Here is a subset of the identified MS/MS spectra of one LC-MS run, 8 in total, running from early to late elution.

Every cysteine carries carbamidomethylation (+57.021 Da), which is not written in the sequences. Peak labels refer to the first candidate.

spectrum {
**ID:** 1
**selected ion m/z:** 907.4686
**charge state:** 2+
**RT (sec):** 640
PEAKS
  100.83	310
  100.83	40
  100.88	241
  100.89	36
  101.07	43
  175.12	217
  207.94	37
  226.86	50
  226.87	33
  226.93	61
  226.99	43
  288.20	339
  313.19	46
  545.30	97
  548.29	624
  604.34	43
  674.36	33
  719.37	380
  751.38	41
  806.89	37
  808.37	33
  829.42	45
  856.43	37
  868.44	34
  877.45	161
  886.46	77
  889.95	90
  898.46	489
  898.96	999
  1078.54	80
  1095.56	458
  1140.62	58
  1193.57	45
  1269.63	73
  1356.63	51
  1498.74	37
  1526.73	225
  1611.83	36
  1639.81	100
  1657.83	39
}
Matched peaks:
175.12	y1
288.20	y2
545.30	y4
1095.56	y8
548.29	y8^2+
751.38	y11^2+
313.19	b3
604.34	b5
719.37	b6
856.43	b7
1269.63	b10
1526.73	b12
1639.81	b13
1078.54	y8-NH3
1193.57	y9-NH3
1356.63	y10-NH3
806.89	y12-NH3^2+
1498.74	a12
1611.83	a13
898.46	parent-H2O^2+
898.96	parent-NH3^2+
101.07	Imm-Q
Peptide: LAQKYDHQREQELR
Estimated probability: 99%
Mods: none
Elemental formula: C77H124N26O25
Mass error: -0.2 ppm
Share of listed intensity explained: 76%
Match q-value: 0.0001

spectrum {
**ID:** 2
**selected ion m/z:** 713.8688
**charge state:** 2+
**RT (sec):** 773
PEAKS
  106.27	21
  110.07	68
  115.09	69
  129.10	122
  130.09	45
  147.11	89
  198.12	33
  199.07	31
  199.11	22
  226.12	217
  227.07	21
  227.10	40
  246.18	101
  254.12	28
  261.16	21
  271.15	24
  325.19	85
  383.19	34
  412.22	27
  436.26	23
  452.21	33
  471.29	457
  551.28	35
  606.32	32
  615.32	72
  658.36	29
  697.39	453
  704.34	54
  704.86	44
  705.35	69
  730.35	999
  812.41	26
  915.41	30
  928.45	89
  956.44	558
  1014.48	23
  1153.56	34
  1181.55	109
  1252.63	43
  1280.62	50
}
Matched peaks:
147.11	y1
246.18	y2
471.29	y4
697.39	y6
812.41	y7
271.15	b2
615.32	b6
730.35	b7
956.44	b9
1181.55	b11
1280.62	b12
129.10	y1-H2O
130.09	y1-NH3
254.12	b2-NH3
928.45	a9
1153.56	a11
1252.63	a12
704.86	parent-H2O^2+
705.35	parent-NH3^2+
198.12	internal-PQ-CO
199.11	internal-PE-CO
226.12	internal-PQ
227.10	internal-PE
325.19	internal-PQV
383.19	internal-AVDP
452.21	internal-PEPQ
551.28	internal-PEPQV
Peptide: NRSSAVDPEPQVK
Estimated probability: 99%
Mods: none
Elemental formula: C59H99N19O22
Mass error: +1.3 ppm
Share of listed intensity explained: 90%
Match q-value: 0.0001

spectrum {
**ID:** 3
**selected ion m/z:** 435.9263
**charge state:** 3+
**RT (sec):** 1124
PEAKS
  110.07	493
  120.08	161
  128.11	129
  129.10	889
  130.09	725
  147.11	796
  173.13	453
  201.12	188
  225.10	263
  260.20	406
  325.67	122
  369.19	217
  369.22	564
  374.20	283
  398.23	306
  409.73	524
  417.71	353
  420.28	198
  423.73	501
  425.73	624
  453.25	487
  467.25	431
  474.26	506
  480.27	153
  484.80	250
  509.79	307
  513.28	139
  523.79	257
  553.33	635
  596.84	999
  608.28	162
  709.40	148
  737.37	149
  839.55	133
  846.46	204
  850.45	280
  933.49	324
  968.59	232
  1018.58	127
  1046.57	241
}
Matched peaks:
147.11	y1
260.20	y2
839.55	y7
420.28	y7^2+
968.59	y8
484.80	y8^2+
553.33	y9^2+
369.22	y9^3+
596.84	y10^2+
398.23	y10^3+
201.12	b2
850.45	b7
425.73	b7^2+
474.26	b8^2+
1046.57	b9
523.79	b9^2+
129.10	y1-H2O
130.09	y1-NH3
173.13	a2
1018.58	a9
225.10	internal-SH
513.28	internal-EIRN
110.07	Imm-H
Peptide: LSHEIRNPVIK
Estimated probability: 99%
Mods: none
Elemental formula: C58H100N18O16
Mass error: +0.5 ppm
Share of listed intensity explained: 68%
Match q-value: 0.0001

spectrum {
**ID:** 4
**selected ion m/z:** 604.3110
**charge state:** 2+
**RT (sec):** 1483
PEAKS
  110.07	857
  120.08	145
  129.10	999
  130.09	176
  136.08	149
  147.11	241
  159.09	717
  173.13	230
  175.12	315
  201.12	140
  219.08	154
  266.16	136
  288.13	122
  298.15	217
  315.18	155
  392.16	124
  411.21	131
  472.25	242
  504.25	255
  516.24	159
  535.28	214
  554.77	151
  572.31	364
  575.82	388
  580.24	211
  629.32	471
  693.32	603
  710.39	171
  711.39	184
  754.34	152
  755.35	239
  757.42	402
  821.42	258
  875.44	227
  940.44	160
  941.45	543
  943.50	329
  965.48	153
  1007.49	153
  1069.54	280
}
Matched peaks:
175.12	y1
580.24	y4
693.32	y5
821.42	y6
411.21	y6^2+
1007.49	y7
504.25	y7^2+
554.77	y8^2+
201.12	b2
757.42	b6
516.24	y4-CH4SO
629.32	y5-CH4SO
943.50	y7-CH4SO
472.25	y7-CH4SO^2+
173.13	a2
572.31	parent-CH4SO^2+
159.09	Imm-W
Peptide: VTWKLEEM(ox)R
Estimated probability: 99%
Mods: oxidation on M8
Elemental formula: C53H86N14O16S
Mass error: +0.6 ppm
Share of listed intensity explained: 45%
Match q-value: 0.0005

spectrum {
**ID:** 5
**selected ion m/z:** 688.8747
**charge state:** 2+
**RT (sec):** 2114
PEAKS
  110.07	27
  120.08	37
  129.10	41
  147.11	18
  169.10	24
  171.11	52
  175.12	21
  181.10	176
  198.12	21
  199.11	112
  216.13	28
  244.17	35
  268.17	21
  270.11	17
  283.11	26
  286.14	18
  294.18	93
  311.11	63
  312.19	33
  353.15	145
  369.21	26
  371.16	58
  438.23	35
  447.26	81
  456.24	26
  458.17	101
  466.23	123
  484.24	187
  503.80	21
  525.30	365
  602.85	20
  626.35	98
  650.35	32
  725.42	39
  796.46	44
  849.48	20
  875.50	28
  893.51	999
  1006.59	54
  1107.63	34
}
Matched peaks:
147.11	y1
244.17	y2
525.30	y5
626.35	y6
725.42	y7
796.46	y8
893.51	y9
447.26	y9^2+
1006.59	y10
503.80	y10^2+
1107.63	y11
602.85	y12^2+
270.11	b3
371.16	b4
484.24	b5
129.10	y1-H2O
875.50	y9-H2O
353.15	b4-H2O
466.23	b5-H2O
456.24	a5
169.10	internal-PA
171.11	internal-AV
181.10	internal-PT-H2O
199.11	internal-PT
268.17	internal-PAV
294.18	internal-PTL-H2O
312.19	internal-PTL
369.21	internal-PAVT
Peptide: GDPTLPAVTPPSPK
Estimated probability: 99%
Mods: none
Elemental formula: C62H101N15O20
Mass error: +0.1 ppm
Share of listed intensity explained: 87%
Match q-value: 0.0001

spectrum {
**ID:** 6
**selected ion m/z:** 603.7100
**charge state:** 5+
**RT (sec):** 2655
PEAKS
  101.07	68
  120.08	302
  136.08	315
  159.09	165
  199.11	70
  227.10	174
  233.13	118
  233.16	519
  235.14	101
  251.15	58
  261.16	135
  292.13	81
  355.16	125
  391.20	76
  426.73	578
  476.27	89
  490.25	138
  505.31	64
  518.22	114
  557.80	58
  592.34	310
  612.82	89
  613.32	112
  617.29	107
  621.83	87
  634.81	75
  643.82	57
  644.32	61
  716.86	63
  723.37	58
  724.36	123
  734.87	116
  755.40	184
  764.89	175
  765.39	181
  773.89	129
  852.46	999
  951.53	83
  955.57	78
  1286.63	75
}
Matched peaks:
505.31	y4
592.34	y5
755.40	y6
852.46	y7
426.73	y7^2+
476.27	y8^2+
557.80	y9^2+
621.83	y10^2+
734.87	y12^2+
490.25	y12^3+
261.16	b2
723.37	b12^2+
773.89	b13^2+
612.82	y10-H2O^2+
613.32	y10-NH3^2+
644.32	b5-H2O
764.89	b13-H2O^2+
233.16	a2
199.11	internal-TP
227.10	internal-PE
292.13	internal-QY
355.16	internal-PEQ
391.20	internal-QYV
518.22	internal-PEQY
617.29	internal-PEQYV
101.07	Imm-Q
120.08	Imm-F
136.08	Imm-Y
159.09	Imm-W
765.39	b13-H2O^2+ isotope
Peptide: FIWTNHKFNVTGTPEQYVPYSTTRK
Estimated probability: 90%
Mods: none
Elemental formula: C140H204N36O39
Mass error: +1.6 ppm
Share of listed intensity explained: 87%
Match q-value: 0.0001

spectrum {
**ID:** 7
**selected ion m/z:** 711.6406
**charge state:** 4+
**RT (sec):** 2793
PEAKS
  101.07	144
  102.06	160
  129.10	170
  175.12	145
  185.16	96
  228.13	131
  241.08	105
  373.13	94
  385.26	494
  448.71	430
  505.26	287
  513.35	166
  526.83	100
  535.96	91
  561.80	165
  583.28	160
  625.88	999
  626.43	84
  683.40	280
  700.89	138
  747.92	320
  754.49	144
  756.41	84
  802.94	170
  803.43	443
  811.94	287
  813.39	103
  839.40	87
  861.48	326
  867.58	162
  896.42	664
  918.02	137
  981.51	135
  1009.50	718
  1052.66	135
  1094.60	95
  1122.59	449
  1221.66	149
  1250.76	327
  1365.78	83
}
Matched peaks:
175.12	y1
385.26	y3
513.35	y4
626.43	y5
754.49	y6
867.58	y7
1052.66	y9
526.83	y9^2+
1250.76	y11
625.88	y11^2+
1365.78	y12
683.40	y12^2+
747.92	y13^2+
811.94	y14^2+
861.48	y15^2+
918.02	y16^2+
583.28	b5
839.40	b7
896.42	b8
448.71	b8^2+
1009.50	b9
505.26	b9^2+
1122.59	b10
561.80	b10^2+
1221.66	b11
802.94	y14-H2O^2+
803.43	y14-NH3^2+
981.51	a9
1094.60	a10
228.13	internal-VQ
373.13	internal-QED
101.07	Imm-Q
102.06	Imm-E
Peptide: RPDVDQQGLLVQEDPTGQLQLKPLR
Estimated probability: 99%
Mods: none
Elemental formula: C123H207N37O40
Mass error: +1.1 ppm
Share of listed intensity explained: 92%
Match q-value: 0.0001

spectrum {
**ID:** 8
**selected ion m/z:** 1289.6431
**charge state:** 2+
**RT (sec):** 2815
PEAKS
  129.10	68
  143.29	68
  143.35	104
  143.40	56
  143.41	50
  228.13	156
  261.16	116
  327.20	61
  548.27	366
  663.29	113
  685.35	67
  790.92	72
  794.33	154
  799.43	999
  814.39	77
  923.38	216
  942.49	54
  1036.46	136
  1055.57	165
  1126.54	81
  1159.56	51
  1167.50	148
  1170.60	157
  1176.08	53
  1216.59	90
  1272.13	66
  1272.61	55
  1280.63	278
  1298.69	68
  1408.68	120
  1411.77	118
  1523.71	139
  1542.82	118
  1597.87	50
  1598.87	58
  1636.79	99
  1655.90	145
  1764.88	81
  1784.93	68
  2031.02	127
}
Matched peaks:
261.16	y2
548.27	y5
663.29	y6
794.33	y7
923.38	y8
1036.46	y9
1167.50	y10
1408.68	y12
1523.71	y13
1636.79	y14
1764.88	y15
1126.54	y19^2+
1176.08	y20^2+
228.13	b2
327.20	b3
685.35	b6
814.39	b7
942.49	b8
1055.57	b9
1170.60	b10
1298.69	b11
1411.77	b12
1542.82	b13
1655.90	b14
1784.93	b15
2031.02	b17
1159.56	b20^2+
1216.59	b21^2+
129.10	y1-H2O
1280.63	parent-H2O^2+
Peptide: LNVTEQEKIDKLMIEMDGTENK
Estimated probability: 99%
Mods: none
Elemental formula: C108H184N28O40S2
Mass error: +2.0 ppm
Share of listed intensity explained: 70%
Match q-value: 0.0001

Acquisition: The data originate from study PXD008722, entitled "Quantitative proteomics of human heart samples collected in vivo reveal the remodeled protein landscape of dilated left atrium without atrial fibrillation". The material is from Homo sapiens. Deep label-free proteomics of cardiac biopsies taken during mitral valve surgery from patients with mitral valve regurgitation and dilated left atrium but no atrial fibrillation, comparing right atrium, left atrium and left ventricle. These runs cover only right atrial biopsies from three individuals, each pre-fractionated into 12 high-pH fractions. Recorded for this sample: material: right atrium biopsy; clinical group: mitral valve regurgitation; fraction: 7. Proteins were subjected to digestion with trypsin. Setup: Q Exactive, HCD.